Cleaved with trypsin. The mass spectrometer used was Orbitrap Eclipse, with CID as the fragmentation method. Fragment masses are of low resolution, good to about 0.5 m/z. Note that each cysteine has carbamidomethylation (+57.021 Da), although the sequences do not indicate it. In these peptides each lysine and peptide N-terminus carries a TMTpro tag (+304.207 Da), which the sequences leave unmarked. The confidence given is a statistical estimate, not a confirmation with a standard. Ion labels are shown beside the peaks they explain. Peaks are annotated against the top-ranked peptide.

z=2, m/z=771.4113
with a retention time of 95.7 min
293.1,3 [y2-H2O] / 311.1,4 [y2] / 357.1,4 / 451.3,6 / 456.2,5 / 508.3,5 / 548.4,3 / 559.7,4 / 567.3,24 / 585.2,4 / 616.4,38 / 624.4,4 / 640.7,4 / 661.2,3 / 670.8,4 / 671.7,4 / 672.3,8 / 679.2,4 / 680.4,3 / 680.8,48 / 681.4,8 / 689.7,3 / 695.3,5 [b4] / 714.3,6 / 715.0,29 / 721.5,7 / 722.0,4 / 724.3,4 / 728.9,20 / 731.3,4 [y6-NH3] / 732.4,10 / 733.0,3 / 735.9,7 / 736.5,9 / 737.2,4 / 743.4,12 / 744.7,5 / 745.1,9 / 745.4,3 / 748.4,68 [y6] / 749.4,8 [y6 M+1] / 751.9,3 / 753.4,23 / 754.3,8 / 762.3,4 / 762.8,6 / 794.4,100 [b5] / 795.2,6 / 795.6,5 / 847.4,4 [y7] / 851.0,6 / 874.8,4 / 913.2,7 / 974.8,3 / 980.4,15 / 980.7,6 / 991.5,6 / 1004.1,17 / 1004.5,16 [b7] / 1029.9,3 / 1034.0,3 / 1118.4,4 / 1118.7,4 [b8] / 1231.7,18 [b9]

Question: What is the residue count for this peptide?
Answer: Residues: 11.

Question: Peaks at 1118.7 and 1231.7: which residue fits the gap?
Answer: A gap of 113.0 fits leucine or isoleucine (L/I), residue mass 113.1.

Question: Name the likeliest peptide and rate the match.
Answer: AFGDVPLNLEY
Confidence: high

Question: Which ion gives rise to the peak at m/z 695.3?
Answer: That's b4 at m/z 695.3, in other words the first 4 residues (AFGD), charge 1+.